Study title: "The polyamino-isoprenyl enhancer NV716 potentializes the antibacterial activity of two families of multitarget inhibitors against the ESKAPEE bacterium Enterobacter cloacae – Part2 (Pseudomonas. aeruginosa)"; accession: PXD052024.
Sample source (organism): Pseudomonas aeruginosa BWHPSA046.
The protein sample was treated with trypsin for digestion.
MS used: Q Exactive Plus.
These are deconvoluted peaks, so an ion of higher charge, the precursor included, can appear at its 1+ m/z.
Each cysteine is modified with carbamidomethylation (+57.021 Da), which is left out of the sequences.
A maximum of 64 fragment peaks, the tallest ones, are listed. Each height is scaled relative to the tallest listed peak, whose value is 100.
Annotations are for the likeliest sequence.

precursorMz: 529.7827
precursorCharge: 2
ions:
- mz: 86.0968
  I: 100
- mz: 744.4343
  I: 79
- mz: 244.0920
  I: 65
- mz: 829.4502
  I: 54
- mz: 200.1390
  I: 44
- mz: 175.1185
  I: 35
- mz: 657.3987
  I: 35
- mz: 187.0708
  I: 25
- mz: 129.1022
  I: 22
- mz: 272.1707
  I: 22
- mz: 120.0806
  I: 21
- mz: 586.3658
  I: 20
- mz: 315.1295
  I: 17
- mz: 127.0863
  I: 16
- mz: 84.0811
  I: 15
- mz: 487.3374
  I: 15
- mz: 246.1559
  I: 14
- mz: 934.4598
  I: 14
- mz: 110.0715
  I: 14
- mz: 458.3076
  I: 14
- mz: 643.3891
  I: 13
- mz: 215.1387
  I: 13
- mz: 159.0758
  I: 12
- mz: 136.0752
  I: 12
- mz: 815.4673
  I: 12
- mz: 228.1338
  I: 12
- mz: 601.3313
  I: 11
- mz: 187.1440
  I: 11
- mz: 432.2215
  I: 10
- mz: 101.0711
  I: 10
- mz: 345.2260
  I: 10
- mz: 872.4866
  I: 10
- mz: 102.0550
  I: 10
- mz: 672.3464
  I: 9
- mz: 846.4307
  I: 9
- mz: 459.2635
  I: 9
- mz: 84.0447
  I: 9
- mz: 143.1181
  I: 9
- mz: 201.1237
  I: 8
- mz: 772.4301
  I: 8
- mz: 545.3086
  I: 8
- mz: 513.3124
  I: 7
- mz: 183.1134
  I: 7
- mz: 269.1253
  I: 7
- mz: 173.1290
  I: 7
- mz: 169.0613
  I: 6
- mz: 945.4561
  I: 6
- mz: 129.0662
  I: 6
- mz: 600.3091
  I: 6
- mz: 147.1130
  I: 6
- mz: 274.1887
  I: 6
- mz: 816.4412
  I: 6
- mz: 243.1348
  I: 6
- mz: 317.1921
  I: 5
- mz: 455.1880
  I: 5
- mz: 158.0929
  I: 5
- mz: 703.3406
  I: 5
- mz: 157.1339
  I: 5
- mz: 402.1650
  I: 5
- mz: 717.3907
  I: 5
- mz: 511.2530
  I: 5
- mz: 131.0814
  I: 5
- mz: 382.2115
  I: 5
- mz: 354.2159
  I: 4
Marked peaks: y1 (175.12), y2 (246.16), y3 (345.23), y4 (458.31), y5 (586.37), y6 (657.40), y7 (744.43), y8 (815.47), y9 (872.49), b2 (187.07), b3 (244.09), b4 (315.13), b5 (402.17), y1-NH3 (158.09), b2-H2O (169.06), b6-H2O (455.19), a2 (159.08), internal AG (129.07), Q-NH3 immonium (84.04), L/I immonium (86.10), Q immonium (101.07)
Peptide call: [Formyl]-SAGASAQLVAR
Conf.: 85%
Elemental formula: C43H75N15O16 | Theoretical neutral mass: 1057.5516 Da | Mass error: -0.7 ppm | Cleavages seen: 9 of 10 | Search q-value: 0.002 | From protein: Large ribosomal subunit protein uL2 (rplB, Q9HWD8) | Species: Pseudomonas aeruginosa | Residues whose order the peaks leave open: S1-A2